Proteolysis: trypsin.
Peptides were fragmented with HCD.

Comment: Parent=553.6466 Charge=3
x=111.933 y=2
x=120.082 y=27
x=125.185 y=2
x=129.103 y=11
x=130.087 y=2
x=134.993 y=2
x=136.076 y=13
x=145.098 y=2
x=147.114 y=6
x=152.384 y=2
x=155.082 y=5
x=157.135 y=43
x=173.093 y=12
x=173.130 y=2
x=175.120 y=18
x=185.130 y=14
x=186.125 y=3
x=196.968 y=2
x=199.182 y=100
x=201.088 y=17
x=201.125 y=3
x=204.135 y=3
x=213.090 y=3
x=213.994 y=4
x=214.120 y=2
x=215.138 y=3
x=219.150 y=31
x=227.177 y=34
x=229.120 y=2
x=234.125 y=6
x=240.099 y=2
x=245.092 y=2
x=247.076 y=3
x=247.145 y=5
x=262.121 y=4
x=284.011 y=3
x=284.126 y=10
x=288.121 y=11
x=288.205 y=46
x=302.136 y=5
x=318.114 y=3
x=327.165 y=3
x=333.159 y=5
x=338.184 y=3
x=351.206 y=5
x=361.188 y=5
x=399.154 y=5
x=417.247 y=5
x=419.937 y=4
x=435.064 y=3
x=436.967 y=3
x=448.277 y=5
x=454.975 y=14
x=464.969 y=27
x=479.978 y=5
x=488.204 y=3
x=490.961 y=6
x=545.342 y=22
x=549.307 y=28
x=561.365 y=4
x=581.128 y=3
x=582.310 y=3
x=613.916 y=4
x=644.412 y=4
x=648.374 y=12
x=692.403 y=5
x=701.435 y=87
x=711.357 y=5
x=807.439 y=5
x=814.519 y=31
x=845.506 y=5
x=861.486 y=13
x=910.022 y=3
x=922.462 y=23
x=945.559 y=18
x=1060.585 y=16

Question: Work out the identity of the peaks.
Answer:
| m/z | ion |
|---|---|
| 145.10 | internal-TA-28 |
| 155.08 | internal-TA-18 |
| 157.14 | internal-LA-28 |
| 173.09 | internal-TA |
| 175.12 | y1 |
| 185.13 | internal-LA |
| 199.18 | a2 |
| 201.09 | internal-AE |
| 227.18 | b2 |
| 247.08 | internal-DM |
| 284.13 | internal-AET-18 |
| 288.12 | internal-TAD |
| 288.21 | y2 |
| 302.14 | internal-AET |
| 318.11 | internal-ADM |
| 417.25 | y3 |
| 545.34 | y4 |
| 644.41 | y5 |
| 701.44 | y6 |
| 814.52 | y7 |
| 945.56 | y8 |
| 1060.59 | y9 |

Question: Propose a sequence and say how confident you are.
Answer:
#1 LLAETADMIGVKELR (99%)

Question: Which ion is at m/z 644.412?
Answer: m/z 644.412 = y5; the last 5 residues (VKELR), charge 1+.